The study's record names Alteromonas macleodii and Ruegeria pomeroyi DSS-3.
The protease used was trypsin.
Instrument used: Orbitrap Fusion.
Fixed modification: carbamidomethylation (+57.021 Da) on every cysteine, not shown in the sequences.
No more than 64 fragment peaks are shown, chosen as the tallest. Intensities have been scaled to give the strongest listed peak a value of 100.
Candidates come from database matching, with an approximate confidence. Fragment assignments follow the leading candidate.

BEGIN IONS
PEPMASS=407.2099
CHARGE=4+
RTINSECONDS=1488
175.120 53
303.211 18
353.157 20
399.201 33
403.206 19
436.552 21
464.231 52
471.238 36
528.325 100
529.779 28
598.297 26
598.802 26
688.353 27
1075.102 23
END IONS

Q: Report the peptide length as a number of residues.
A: It has 13 residues.

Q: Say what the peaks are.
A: {"175.12": "y1 +R", "303.21": "y2 +K", "528.33": "y4 +PQ", "688.35": "y5 +C", "529.78": "y8++ +LEQ", "598.30": "y9++ +H", "399.20": "y9+++", "464.23": "y7-H2O++", "353.16": "internal SQH", "598.80": "y9++ 13C"}

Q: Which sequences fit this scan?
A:
1) SKSQHLEQCPQKR 0.99

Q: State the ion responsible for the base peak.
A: m/z: 528.325 | Ion: y4 | Description: the last 4 residues (PQKR), charge 1+

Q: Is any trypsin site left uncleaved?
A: 2 found, after K2 and K12.

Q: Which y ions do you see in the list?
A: y1, y2, y4, y5, y8 and y9.

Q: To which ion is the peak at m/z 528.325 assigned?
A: The signal at m/z 528.325 corresponds to y4, namely the last 4 residues (PQKR), charge 1+.